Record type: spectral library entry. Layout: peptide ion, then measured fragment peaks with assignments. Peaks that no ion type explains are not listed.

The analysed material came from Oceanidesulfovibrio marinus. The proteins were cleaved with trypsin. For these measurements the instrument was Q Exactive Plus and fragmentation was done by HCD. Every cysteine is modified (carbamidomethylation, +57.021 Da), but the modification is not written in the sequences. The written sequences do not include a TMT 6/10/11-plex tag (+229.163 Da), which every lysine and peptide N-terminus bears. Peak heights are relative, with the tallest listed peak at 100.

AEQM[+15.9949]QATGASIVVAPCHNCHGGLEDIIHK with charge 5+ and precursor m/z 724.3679
101.07/17[imm Q] 110.07/17[imm H] 159.08/13[internal TG] 171.15/11[internal VV-CO]
173.13/12[internal SI-CO] 199.14/19[internal VV] 201.12/17[internal SI] 230.17/17[tag ion]
257.17/45[y2^2] 276.10/10[internal QM[+15.9949]] 300.19/18[internal SIV] 313.71/14[y3^2]
370.25/16[y4^2] 376.27/56[y1] 513.33/77[y2] 558.31/50[b3]
605.85/11[y9^2] 626.42/28[y3] 672.66/100[y15^3] 696.34/66[y16^3]
705.34/37[b4] 729.36/61[y17^3] 739.50/11[y4] 762.39/50[y18^3]
800.08/14[y19^3] 829.09/22[y20^3] 833.40/23[b5] 871.78/12[y22^3]
904.44/31[b6] 1008.49/70[y15^2] 1044.01/35[y16^2] 1093.54/23[y17^2]
1143.08/13[y18^2] 1202.57/15[b10-H2O]
Reliability: 99%

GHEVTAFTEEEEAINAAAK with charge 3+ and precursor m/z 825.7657
110.07/7[imm H] 186.09/6[internal NA] 230.17/24[tag ion] 231.10/8[internal TE]
241.08/14[internal EE-H2O] 259.09/16[internal EE] 299.17/7[internal AIN] 330.13/12[internal EEA]
360.14/8[internal TEE] 368.20/10[b5-H2O^2] 370.12/7[internal EEE-H2O] 376.27/73[y1]
377.21/7[b5^2] 388.13/14[internal EEE] 403.72/16[b6-H2O^2] 412.73/19[b6^2]
447.31/98[y2] 486.26/14[b7^2] 489.18/6[internal TEEE] 518.35/97[y3]
527.78/27[b8-H2O^2] 536.78/13[b8^2] 553.29/12[b3] 589.39/53[y4]
592.30/20[b9-H2O^2] 601.30/20[b9^2] 652.36/20[b4] 665.83/48[b10^2]
686.40/13[y5-NH3] 703.43/100[y5] 730.35/61[b11^2] 753.41/15[b5]
785.86/12[b12-H2O^2] 794.87/73[b12^2] 816.51/30[y6] 821.38/8[b13-H2O^2]
830.39/42[b13^2] 887.55/14[y7] 971.51/28[b7] 979.47/12[b16^2]
1072.56/12[b8] 1201.60/13[b9] 1330.64/9[b10]
Reliability: 99%

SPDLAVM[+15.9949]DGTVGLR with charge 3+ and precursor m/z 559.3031
158.09/9[y1-NH3] 175.12/60[y1] 230.17/54[tag ion] 317.20/12[b1]
345.22/21[y3] 444.29/12[y4] 529.28/51[b3] 537.97/18[precursor-CH4SO^3]
602.36/34[y6] 642.37/64[b4] 685.41/10[a5] 713.40/100[b5]
717.39/38[y7] 800.43/29[y8-CH4SO] 812.47/20[b6] 864.42/21[y8]
Reliability: 99%

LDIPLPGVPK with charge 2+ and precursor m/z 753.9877
155.08/2[internal PG] 183.15/3[internal IP-CO] 211.14/3[internal IP] 230.17/33[tag ion]
254.15/4[internal PGV] 315.26/6[a1] 343.25/13[b1] 363.74/3[y5^2]
376.27/19[y1] 458.28/82[b2] 464.28/3[internal PLPGV] 473.33/100[y2]
543.37/7[a3] 571.36/54[b3] 629.42/2[y4] 668.42/8[b4]
726.47/46[y5] 744.98/2[precursor-H2O^2] 781.50/22[b5] 839.55/3[y6]
935.58/6[b7] 936.61/35[y7] 1006.65/4[a8] 1034.64/14[b8]
1049.69/9[y8] 1164.72/3[y9]
Reliability: 99%